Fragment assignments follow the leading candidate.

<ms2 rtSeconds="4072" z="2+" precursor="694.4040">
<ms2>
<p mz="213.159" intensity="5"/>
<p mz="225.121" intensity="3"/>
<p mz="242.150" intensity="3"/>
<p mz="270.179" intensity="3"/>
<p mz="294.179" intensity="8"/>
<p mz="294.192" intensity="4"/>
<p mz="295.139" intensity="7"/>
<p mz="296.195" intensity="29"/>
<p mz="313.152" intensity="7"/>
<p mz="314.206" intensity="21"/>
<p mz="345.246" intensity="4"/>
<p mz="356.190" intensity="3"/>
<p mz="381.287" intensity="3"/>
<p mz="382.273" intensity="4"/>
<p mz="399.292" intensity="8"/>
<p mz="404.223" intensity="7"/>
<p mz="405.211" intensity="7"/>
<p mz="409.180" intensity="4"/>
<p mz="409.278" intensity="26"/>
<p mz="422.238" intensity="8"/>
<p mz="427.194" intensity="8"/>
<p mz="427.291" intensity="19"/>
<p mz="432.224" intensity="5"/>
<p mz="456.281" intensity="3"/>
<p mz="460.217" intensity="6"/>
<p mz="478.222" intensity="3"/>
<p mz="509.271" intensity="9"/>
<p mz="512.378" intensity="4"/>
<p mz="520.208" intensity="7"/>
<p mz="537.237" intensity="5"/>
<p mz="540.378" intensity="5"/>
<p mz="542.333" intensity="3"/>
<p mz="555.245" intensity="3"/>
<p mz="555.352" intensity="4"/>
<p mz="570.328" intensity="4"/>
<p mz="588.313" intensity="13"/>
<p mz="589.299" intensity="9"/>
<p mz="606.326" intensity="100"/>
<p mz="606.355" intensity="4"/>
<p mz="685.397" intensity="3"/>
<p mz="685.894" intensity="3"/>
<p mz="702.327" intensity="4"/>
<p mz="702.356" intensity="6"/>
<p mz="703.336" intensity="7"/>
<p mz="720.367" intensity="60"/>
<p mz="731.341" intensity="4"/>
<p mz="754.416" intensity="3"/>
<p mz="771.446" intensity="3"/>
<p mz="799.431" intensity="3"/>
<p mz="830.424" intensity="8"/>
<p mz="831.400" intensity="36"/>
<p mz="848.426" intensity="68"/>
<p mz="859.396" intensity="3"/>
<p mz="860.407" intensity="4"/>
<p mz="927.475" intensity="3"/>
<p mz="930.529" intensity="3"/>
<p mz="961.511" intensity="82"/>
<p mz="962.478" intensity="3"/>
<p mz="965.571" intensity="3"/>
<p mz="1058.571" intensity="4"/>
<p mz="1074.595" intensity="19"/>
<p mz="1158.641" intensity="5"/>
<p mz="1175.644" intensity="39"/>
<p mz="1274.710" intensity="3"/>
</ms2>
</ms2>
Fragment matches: y2 +FK (294.179), y3 +Q (422.238), y4 +S (509.271), y5 +P (606.326), y6 +N (720.367), y7 +Q (848.426), y8 +I (961.511), y9 +I (1074.595), y10 +T (1175.644), y11 +V (1274.710), b2 +IV (213.159), b3 +T (314.206), b4 +I (427.291), b5 +I (540.378), y3-NH3 (405.211), y5-NH3 (589.299), y6-H2O (702.356), y6-NH3 (703.336), y7-H2O (830.424), y7-NH3 (831.400), b3-H2O (296.195), b4-H2O (409.278), a5 (512.378), p-H2O^2+ (685.397), p-NH3^2+ (685.894), internal IQ (242.150), internal PSQ-H2O (295.139), internal PSQ (313.152), internal IQN (356.190), internal QNPS (427.194), internal TIIQ (456.281), internal PSQF (460.217)
Possible sequences:
1. IVTIIQNPSQFK	0.99
Chemical formula: C64H106N16O18; Calculated monoisotopic mass: 1386.7871 Da; Backbone bonds with an ion: 10 of 11; Measured neutral mass: 1386.793 Da

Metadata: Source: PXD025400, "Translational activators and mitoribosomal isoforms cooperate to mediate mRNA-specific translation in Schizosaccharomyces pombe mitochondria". Sample source (organism): Schizosaccharomyces pombe 927. Sample conditions: material: mitochondria; extract: anti-cMyc immunoprecipitate. Protease: trypsin. The mass spectrometer used for acquisition was timsTOF Pro.